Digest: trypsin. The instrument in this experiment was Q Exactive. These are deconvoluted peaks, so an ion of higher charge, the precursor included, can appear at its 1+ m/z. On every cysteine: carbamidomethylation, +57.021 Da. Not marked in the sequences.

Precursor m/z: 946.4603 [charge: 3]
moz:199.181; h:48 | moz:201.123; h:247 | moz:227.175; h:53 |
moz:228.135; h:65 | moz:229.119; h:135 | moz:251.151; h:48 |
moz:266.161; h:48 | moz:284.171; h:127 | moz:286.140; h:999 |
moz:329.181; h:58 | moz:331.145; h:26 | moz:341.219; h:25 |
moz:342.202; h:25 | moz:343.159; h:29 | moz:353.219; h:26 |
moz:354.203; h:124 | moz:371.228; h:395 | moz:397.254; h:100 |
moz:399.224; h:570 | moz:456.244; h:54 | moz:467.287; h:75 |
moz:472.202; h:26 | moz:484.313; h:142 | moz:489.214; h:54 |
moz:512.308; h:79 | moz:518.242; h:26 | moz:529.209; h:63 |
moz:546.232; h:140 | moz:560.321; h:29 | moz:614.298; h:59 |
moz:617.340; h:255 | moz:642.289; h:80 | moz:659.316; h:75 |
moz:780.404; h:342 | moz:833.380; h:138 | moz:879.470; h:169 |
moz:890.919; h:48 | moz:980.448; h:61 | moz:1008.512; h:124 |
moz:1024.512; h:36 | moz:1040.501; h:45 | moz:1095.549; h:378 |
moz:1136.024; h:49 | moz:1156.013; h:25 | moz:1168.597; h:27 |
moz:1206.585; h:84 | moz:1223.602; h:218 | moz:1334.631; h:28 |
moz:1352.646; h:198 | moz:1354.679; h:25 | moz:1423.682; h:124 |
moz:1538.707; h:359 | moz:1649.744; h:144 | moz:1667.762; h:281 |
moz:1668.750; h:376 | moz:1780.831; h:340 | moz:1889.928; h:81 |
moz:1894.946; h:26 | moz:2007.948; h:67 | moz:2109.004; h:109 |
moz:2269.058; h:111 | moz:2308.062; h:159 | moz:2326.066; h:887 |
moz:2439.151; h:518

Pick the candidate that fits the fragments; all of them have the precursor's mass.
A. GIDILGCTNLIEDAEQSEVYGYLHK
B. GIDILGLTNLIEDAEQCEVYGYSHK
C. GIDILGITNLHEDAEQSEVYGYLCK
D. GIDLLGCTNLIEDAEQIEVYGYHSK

Final answer: A, GIDILGCTNLIEDAEQSEVYGYLHK.

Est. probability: 99%
Peak identities: b3 (286.140); y20 (2326.066); b4 (399.224); y21 (2439.151); a4 (371.228); y9 (1095.549); y13 (1538.707); y6 (780.404); y15 (1780.831); y14 (1667.762); y5 (617.340); internal-ID-CO (201.123); y10 (1223.602); y11 (1352.646); y7 (879.470); y20-H2O (2308.062); y14-H2O (1649.744); a5 (484.313); internal-ID (229.119); y2 (284.171); y8 (1008.512); y12 (1423.682); y19 (2269.058); y18 (2109.004); y3 (397.254); y10-NH3 (1206.585); b5 (512.308); y17 (2007.948); internal-NL (228.135); internal-TNL (329.181); internal-CTNL (489.214); internal-IL (227.175); y2-H2O (266.161); internal-LH (251.151); internal-IL-CO (199.181); y15++ (890.919); b10-NH3 (1040.501); y4 (560.321); y11-H2O (1334.631); internal-LGC (331.145); internal-NLI (341.219); internal-IDI (342.202)